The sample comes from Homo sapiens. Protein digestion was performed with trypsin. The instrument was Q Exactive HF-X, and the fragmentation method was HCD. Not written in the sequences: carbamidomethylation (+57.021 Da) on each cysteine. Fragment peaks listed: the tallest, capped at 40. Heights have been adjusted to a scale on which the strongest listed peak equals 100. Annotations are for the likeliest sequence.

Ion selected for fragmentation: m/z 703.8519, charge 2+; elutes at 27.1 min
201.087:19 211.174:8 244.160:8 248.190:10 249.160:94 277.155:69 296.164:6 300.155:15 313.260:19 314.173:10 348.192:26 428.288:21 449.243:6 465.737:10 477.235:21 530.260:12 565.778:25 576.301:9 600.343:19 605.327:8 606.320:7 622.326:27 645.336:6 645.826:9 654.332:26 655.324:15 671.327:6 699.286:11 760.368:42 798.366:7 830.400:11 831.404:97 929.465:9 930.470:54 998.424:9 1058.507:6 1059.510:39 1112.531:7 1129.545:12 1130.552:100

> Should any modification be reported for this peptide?
Yes. Present: a heavy SILAC label on R11 and a SILAC label on K12.

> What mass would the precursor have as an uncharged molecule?
1405.689 Da, obtained as 2 × (m/z − 1.00728).

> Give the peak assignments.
{"313.260": "y2 +R[+6.0201]K[+4.0251]", "428.288": "y3 +D", "600.343": "y5 +GD", "760.368": "y6 +C", "831.404": "y7 +A", "930.470": "y8 +V", "465.737": "y8(2+)", "1059.510": "y9 +E", "530.260": "y9(2+)", "1130.552": "y10 +A", "565.778": "y10(2+)", "622.326": "y11(2+) +L", "277.155": "b2 +YL", "348.192": "b3 +A", "477.235": "b4 +E", "576.301": "b5 +V", "1112.531": "y10-H2O", "249.160": "a2", "449.243": "a4", "201.087": "int(AE)", "300.155": "int(AEV)", "314.173": "int(LAE)"}

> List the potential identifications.
YLAEVACGDDR[+6.0201]K[+4.0251]
Match probability: 99%

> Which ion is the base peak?
The m/z 1130.552 peak is y10, meaning the last 10 residues (AEVACGDDRK), charge 1+.